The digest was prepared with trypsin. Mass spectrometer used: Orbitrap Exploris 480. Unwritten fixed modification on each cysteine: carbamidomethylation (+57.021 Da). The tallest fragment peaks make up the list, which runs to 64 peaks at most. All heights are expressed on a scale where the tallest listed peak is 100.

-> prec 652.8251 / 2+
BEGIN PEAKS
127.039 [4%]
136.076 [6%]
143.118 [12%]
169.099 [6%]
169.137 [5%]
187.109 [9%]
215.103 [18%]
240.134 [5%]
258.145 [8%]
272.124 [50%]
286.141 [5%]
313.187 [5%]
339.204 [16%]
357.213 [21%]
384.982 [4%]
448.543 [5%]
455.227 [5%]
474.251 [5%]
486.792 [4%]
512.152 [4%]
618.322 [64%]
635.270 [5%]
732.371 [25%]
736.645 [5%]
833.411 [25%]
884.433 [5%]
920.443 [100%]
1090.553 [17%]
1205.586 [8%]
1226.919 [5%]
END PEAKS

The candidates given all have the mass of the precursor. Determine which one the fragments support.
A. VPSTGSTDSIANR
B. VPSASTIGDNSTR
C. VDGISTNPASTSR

C, VDGISTNPASTSR.

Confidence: almost certain
What each peak is: 169.099: internal PA | 187.109: a(2) | 215.103: b(2) | 240.134: internal GIS-18 | 258.145: internal GIS | 272.124: b(3) | 286.141: internal DGI | 618.322: y(6) | 732.371: y(7) | 833.411: y(8) | 920.443: y(9) | 1090.553: y(11) | 1205.586: y(12)